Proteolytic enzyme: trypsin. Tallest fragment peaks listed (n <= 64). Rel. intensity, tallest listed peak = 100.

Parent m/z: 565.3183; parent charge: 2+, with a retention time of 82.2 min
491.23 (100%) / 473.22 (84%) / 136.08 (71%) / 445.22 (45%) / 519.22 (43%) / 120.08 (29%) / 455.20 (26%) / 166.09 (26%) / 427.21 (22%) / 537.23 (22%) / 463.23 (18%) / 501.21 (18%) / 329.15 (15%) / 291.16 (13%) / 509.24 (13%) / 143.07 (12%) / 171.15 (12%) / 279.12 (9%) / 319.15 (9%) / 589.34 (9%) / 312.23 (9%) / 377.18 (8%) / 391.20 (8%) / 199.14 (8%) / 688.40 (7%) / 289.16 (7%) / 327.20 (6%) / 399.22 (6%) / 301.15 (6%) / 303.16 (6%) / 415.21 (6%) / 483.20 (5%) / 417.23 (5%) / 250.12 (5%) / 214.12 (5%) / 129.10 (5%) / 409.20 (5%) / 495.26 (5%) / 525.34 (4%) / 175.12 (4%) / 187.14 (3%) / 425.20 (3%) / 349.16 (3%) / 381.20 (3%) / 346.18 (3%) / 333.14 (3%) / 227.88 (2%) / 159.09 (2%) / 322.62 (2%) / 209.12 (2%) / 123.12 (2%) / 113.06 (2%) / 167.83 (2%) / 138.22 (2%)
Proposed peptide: VVLVNYIYF [likely]
Measured neutral mass: 1128.622 Da
Peaks accounted for:
491.23 (100%) (n/a) / 473.22 (84%) (n/a) / 136.08 (71%) (imm Y) / 445.22 (45%) (n/a) / 519.22 (43%) (n/a) / 120.08 (29%) (imm F) / 455.20 (26%) (n/a) / 166.09 (26%) (y1) / 427.21 (22%) (n/a) / 537.23 (22%) (n/a) / 463.23 (18%) (n/a) / 501.21 (18%) (n/a) / 329.15 (15%) (y2) / 291.16 (13%) (n/a) / 509.24 (13%) (n/a) / 143.07 (12%) (n/a) / 171.15 (12%) (a2) / 279.12 (9%) (n/a) / 319.15 (9%) (n/a) / 589.34 (9%) (n/a) / 312.23 (9%) (b3) / 377.18 (8%) (int. VNY) / 391.20 (8%) (int. NYI) / 199.14 (8%) (b2) / 688.40 (7%) (b6) / 289.16 (7%) (n/a) / 327.20 (6%) (int. LVN) / 399.22 (6%) (n/a) / 301.15 (6%) (n/a) / 303.16 (6%) (n/a) / 415.21 (6%) (n/a) / 483.20 (5%) (n/a) / 417.23 (5%) (n/a) / 250.12 (5%) (n/a) / 214.12 (5%) (n/a) / 129.10 (5%) (n/a) / 409.20 (5%) (n/a) / 495.26 (5%) (n/a) / 525.34 (4%) (b5) / 175.12 (4%) (n/a) / 187.14 (3%) (n/a) / 425.20 (3%) (n/a) / 349.16 (3%) (n/a) / 381.20 (3%) (n/a) / 346.18 (3%) (n/a) / 333.14 (3%) (n/a) / 227.88 (2%) (n/a) / 159.09 (2%) (n/a) / 322.62 (2%) (n/a) / 209.12 (2%) (n/a) / 123.12 (2%) (n/a) / 113.06 (2%) (n/a) / 167.83 (2%) (n/a) / 138.22 (2%) (n/a)